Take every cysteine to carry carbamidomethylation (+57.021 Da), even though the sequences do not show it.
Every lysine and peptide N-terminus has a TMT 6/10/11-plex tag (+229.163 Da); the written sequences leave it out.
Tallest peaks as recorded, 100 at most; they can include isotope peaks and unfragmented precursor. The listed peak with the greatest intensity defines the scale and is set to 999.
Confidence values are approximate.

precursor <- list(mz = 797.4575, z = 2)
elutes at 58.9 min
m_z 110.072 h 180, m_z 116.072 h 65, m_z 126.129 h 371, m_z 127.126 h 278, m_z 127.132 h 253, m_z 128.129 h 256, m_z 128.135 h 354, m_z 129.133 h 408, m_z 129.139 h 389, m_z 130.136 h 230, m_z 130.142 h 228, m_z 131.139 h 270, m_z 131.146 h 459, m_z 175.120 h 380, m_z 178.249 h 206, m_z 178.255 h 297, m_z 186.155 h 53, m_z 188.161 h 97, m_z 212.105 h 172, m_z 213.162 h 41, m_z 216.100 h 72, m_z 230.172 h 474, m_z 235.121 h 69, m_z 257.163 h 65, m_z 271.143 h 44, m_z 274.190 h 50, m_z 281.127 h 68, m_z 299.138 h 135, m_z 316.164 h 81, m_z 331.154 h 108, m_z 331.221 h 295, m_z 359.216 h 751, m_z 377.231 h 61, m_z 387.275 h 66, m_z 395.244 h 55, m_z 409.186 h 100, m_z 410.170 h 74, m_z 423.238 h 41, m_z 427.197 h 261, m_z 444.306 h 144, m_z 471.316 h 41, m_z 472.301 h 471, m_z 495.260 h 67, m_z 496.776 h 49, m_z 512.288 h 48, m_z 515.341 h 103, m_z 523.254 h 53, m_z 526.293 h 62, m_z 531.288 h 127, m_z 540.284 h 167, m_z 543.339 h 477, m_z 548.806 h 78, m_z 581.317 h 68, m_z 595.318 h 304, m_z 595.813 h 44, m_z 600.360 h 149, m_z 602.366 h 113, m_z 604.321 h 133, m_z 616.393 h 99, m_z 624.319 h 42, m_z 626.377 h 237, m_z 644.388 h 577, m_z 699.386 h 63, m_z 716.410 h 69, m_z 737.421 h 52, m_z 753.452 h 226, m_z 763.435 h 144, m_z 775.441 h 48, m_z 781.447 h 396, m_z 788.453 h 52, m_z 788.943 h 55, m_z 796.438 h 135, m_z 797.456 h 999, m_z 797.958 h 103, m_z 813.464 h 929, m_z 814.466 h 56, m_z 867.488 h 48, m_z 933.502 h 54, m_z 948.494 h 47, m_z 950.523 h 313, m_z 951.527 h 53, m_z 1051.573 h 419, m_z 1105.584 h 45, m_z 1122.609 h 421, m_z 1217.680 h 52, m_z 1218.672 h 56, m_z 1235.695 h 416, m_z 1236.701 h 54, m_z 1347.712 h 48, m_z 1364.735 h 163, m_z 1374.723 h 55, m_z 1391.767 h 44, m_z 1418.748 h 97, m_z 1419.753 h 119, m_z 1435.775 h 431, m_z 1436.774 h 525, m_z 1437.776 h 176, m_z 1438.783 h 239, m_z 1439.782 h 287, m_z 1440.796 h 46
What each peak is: 175.120 y1 +R, 274.190 y2 +V, 387.275 y3 +I, 602.366 y5 +SQ, 716.410 y6 +N, 813.464 y7 +P, 950.523 y8 +H, 1051.573 y9 +T, 526.293 y9^2+, 1122.609 y10 +A, 1235.695 y11 +L, 359.216 b1 +E, 472.301 b2 +L, 543.339 b3 +A, 644.388 b4 +T, 781.447 b5 +H, 496.776 b7^2+ +PN, 604.321 b9^2+ +SQ, 257.163 y2-NH3, 699.386 y6-NH3, 933.502 y8-NH3, 1105.584 y10-NH3, 1217.680 y11-H2O, 1218.672 y11-NH3, 626.377 b4-H2O, 763.435 b5-H2O, 531.288 b8-H2O^2+, 595.318 b9-H2O^2+, 331.221 a1, 444.306 a2, 515.341 a3, 616.393 a4, 753.452 a5, 788.453 p-H2O^2+, 788.943 p-NH3^2+, 797.456 p^2+, 212.105 int PN, 213.162 int IV, 216.100 int SQ, 235.121 int HP, 281.127 int PNS-H2O, 299.138 int PNS, 423.238 int LATH, 427.197 int PNSQ, 540.284 int PNSQI, 110.072 Imm-H, 230.172 whole tag, 126.129 tag reporter, 127.126 tag reporter, 127.132 tag reporter, 128.129 tag reporter, 128.135 tag reporter, 129.133 tag reporter, 129.139 tag reporter, 130.136 tag reporter, 130.142 tag reporter, 131.139 tag reporter, 131.146 tag reporter, 797.958 p^2+ M+1, 814.466 y7 M+1, 951.527 y8 M+1, 1236.701 y11 M+1
Best candidate: ELATHPNSQIVR
ID confidence: near certain, 99%
Modifications: only the fixed ones
Molecular formula: C66[13C]4H117N20[15N]O21
Precursor mass error: +10.5 ppm
Matched intensity: 77%
Organism: Desulfitobacterium hafniense
Neutral mass: 1592.900 Da

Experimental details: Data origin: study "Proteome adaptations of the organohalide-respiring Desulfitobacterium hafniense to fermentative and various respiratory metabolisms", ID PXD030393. The sample was taken from Desulfitobacterium hafniense DCB-2. Conditions of this sample: strain: DCB-2; material: cells; extract: OFF-Gel peptide fraction; fraction: 09. The enzyme used for digestion was trypsin. Instrument: Orbitrap Fusion Lumos; fragmentation: HCD.